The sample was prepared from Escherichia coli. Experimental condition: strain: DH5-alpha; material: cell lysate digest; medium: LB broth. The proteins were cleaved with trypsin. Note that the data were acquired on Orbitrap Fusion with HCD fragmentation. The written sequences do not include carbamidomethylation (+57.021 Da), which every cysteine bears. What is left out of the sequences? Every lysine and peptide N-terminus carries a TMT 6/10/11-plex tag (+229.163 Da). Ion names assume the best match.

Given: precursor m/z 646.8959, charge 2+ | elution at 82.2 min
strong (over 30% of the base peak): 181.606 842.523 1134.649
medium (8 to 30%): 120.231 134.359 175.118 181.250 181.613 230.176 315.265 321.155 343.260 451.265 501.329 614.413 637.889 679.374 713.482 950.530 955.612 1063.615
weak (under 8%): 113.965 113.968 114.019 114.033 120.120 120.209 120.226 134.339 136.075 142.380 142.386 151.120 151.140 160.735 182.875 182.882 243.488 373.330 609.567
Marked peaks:
imm(Y) 136.075
y1 175.118
a1 315.265
y2-NH3 321.155
b1 343.260
y3 451.265
b3 501.329
b4 614.413
precursor-H2O²⁺ 637.889
y5 679.374
b5 713.482
b6 842.523
y8 950.530
b7 955.612
Rank 1: LSALVEIYR
Match confidence: 0.99
Molecular formula: C57[13C]4H102N13[15N]O16 | Monoisotopic mass: 1291.7703 Da | Intensity explained: 41% | Cleavages seen: 7 of 8 | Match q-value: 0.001 | Observed mass: 1291.777 Da | Order not shown by the fragments: S2-A3